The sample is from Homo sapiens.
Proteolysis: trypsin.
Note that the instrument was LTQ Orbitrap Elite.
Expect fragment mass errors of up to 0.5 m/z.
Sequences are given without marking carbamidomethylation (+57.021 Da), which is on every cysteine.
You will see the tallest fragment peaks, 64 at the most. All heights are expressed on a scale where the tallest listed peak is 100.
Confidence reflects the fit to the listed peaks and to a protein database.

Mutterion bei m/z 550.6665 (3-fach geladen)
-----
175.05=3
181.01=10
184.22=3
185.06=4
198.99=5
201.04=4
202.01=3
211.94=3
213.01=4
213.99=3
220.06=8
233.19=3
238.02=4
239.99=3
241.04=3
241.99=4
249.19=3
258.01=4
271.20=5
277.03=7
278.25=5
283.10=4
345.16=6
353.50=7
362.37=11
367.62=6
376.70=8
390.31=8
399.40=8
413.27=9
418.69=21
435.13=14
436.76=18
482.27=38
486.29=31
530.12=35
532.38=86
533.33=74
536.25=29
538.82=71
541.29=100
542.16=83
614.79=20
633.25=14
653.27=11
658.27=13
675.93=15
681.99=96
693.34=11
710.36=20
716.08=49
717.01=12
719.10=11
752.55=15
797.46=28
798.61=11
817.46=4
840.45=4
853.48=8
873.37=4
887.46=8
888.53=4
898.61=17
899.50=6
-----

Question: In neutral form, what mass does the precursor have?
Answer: Taking the proton mass 1.00728 off the m/z and then multiplying by 3 gives 1648.978 Da.

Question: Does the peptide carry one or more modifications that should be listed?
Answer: Yes, report a SILAC label on K2, a SILAC label on K4 and a SILAC label on K15.

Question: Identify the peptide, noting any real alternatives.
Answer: SK[Label:2H(4)]SK[Label:2H(4)]ITVTSEVPFSK[Label:2H(4)]
Estimated probability: 0.99

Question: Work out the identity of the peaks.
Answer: y4 = 482.27 | y6 = 710.36 | y7 = 797.46 | y7^2 = 399.40 | y8 = 898.61 | y13^2 = 716.08 | b6 = 653.27 | b7 = 752.55 | b7^2 = 376.70 | b8 = 853.48 | b12^2 = 633.25 | y6-NH3 = 693.34 | y7 M+1 = 798.61 | y8 M+1 = 899.50

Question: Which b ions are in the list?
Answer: b6, b7, b8 and b12.

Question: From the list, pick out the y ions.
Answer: y4, y6, y7, y8 and y13.

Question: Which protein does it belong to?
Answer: Large ribosomal subunit protein eL22 (RPL22, P35268), residues 66 to 80.

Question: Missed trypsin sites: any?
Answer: Missed sites: 0.